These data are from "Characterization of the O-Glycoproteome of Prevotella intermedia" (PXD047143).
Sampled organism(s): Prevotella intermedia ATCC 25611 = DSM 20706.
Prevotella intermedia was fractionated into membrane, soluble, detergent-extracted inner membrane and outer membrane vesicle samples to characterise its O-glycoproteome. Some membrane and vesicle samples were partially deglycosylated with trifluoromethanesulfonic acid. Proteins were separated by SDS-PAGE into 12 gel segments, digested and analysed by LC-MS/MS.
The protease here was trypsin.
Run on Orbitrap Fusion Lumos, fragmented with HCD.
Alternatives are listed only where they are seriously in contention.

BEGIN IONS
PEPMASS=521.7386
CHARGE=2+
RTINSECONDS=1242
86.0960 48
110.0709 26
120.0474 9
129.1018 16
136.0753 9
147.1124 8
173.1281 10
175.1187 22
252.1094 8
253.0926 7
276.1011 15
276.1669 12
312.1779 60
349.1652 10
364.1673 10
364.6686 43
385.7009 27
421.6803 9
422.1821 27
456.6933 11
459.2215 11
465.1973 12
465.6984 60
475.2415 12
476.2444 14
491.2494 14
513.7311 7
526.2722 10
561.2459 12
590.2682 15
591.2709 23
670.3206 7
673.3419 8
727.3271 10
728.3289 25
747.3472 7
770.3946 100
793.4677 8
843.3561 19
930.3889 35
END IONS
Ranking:
* ISDHDNWR (99%)
Calculated monoisotopic mass: 1041.4628 Da | Precursor mass error: -0.2 ppm
Identified fragments:
86.0960	imm(L/I)
110.0709	imm(H)
175.1187	y1
590.2682	y4
475.2415	y3
465.1973	y7^2+
727.3271	y5
364.1673	y5^2+
173.1281	a2
421.6803	y6^2+